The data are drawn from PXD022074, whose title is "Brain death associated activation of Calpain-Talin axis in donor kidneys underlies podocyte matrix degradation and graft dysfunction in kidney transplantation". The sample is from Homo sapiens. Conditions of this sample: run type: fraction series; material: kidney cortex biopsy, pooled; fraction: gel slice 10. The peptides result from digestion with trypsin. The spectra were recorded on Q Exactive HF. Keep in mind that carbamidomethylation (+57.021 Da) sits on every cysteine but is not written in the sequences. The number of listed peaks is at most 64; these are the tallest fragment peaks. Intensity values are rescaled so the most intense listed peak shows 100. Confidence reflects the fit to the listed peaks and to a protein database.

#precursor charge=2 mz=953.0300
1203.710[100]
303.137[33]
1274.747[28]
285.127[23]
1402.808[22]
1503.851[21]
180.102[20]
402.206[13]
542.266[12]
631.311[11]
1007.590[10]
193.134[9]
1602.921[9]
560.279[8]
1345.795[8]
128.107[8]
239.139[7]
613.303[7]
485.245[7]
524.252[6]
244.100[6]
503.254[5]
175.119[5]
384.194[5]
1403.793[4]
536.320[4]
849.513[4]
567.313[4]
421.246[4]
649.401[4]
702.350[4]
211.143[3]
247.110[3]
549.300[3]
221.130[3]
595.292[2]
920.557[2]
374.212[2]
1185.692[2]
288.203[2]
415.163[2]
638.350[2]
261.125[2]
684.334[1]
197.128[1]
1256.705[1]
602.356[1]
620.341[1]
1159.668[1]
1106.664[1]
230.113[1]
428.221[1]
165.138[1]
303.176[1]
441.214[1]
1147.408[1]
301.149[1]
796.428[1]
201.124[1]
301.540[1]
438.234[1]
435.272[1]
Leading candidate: [Acetyl]-LM[Oxidation]VTGAAPVSATVLTFLR
ID confidence: medium, 80%
Close rivals: none of these - very low, 20%
Annotated peaks: y1 at 175.12; y2 at 288.20; y3 at 435.27; y4 at 536.32; y5 at 649.40; y7 at 849.51; y8 at 920.56; y9 at 1007.59; y10 at 1106.66; y11 at 1203.71; y11²⁺ at 602.36; y12 at 1274.75; y13 at 1345.80; y14 at 1402.81; y15 at 1503.85; y16 at 1602.92; b2 at 303.14; b3 at 402.21; b4 at 503.25; b5 at 560.28; b6 at 631.31; b7 at 702.35; y11-H2O at 1185.69; b2-CH4SO at 239.14; b2-H2O at 285.13; b3-H2O at 384.19; b4-H2O at 485.25; b5-H2O at 542.27; b6-CH4SO at 567.31; b6-H2O at 613.30; b7-CH4SO at 638.35; b7-H2O at 684.33; a1 at 128.11; a3 at 374.21; internal PV at 197.13; internal VT at 201.12; internal TGA at 230.11; internal M[Oxidation]V at 247.11; internal TGAA at 301.15